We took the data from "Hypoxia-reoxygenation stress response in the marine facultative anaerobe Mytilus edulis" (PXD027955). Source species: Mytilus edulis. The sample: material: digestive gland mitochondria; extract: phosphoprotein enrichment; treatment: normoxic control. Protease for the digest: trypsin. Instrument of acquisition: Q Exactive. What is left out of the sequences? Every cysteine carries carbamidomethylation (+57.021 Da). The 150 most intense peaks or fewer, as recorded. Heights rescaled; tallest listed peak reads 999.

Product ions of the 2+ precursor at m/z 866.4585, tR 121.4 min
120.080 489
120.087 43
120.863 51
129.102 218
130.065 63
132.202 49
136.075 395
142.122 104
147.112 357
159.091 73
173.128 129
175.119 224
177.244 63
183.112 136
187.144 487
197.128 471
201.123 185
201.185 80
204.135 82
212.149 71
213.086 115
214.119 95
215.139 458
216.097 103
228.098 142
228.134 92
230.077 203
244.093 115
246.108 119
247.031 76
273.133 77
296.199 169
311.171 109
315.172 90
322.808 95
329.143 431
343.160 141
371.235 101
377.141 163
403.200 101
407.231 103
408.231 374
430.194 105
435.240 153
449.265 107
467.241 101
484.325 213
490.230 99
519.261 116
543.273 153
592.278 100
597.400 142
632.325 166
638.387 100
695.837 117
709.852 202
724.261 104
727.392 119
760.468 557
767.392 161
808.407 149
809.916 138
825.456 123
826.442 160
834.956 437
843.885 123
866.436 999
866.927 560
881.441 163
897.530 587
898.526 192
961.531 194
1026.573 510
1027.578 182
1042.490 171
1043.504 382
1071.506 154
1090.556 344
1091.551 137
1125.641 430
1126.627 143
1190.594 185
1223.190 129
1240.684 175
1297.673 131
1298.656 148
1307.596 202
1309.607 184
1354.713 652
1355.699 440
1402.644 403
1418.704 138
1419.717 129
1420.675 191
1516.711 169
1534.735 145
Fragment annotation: {"175.119": "y1 +R", "435.240": "y3 +IM[+15.9949]", "961.531": "y7", "1090.556": "y8 +E", "1418.704": "y11 +NDV", "709.852": "y11²⁺", "809.916": "y13²⁺ +TV", "215.139": "b2 +IT", "543.273": "b5 +VND", "1071.506": "b9", "1297.673": "b11 +LI", "484.325": "y4-CH4SO", "760.468": "y6-CH4SO", "897.530": "y7-CH4SO", "1026.573": "y8-CH4SO", "1125.641": "y9-CH4SO", "1354.713": "y11-CH4SO", "197.128": "b2-H2O", "296.199": "b3-H2O", "187.144": "a2", "329.143": "internal VND", "430.194": "internal TVND", "136.075": "Y immonium", "898.526": "y7-CH4SO isotope", "1027.578": "y8-CH4SO isotope", "1091.551": "y8 isotope", "1419.717": "y11 isotope"}
Top candidate: ITVNDVEHYLIIM[+15.9949]R
Estimated probability: 99%
Elemental formula: C77H126N20O23S; Precursor error: -0.1 ppm; Matched intensity: 40%; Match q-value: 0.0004; From protein: 1-phosphatidylinositol-5-phosphate 4-kinase (MEDL_59302, A0A8S3UTM7); Residues: 195-208; Protein's organism: Mytilus edulis; Neutral mass: 1730.902 Da; Order not fixed by the main ion series: N4-D5, H8-Y9, I12-M13